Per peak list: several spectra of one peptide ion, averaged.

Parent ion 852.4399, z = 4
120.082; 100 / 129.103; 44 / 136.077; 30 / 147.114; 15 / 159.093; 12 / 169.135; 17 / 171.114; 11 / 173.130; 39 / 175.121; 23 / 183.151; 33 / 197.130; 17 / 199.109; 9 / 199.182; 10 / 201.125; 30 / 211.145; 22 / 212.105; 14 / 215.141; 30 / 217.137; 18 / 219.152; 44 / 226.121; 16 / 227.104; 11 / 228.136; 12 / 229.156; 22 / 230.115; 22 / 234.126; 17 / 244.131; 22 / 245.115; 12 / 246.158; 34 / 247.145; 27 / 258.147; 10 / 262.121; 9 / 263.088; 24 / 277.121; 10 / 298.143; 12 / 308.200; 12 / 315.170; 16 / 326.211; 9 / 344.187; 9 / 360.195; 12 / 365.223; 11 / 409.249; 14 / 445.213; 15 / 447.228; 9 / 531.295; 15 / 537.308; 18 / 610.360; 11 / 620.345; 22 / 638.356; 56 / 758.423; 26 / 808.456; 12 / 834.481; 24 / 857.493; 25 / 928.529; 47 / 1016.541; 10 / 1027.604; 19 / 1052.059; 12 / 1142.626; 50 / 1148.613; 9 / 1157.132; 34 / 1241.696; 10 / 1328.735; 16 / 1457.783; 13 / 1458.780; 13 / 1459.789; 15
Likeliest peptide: SLNFLDFEQPIAELEAKIDSLTAVSRQDEK (60%)
Annotated peaks:
120.082; 100 immonium F / 129.103; 44 y1-18 / 136.077; 30 ? / 147.114; 15 y1 / 159.093; 12 ? / 169.135; 17 ? / 171.114; 11 ? / 173.130; 39 a2 / 175.121; 23 ? / 183.151; 33 ? / 197.130; 17 ? / 199.109; 9 ? / 199.182; 10 ? / 201.125; 30 b2 / 211.145; 22 ? / 212.105; 14 ? / 215.141; 30 ? / 217.137; 18 ? / 219.152; 44 ? / 226.121; 16 ? / 227.104; 11 ? / 228.136; 12 ? / 229.156; 22 ? / 230.115; 22 ? / 234.126; 17 ? / 244.131; 22 ? / 245.115; 12 ? / 246.158; 34 ? / 247.145; 27 ? / 258.147; 10 y2-18 / 262.121; 9 ? / 263.088; 24 ? / 277.121; 10 ? / 298.143; 12 b3-17 / 308.200; 12 ? / 315.170; 16 b3 / 326.211; 9 ? / 344.187; 9 ? / 360.195; 12 ? / 365.223; 11 ? / 409.249; 14 ? / 445.213; 15 b4-17 / 447.228; 9 ? / 531.295; 15 ? / 537.308; 18 ? / 610.360; 11 ? / 620.345; 22 ? / 638.356; 56 ? / 758.423; 26 ? / 808.456; 12 ? / 834.481; 24 ? / 857.493; 25 ? / 928.529; 47 ? / 1016.541; 10 y18^2 / 1027.604; 19 ? / 1052.059; 12 y19^2 / 1142.626; 50 ? / 1148.613; 9 y21-17^2 / 1157.132; 34 y21^2 / 1241.696; 10 ? / 1328.735; 16 ? / 1457.783; 13 ? / 1458.780; 13 ? / 1459.789; 15 ?

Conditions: Origin (species): Escherichia coli. These are HCD spectra.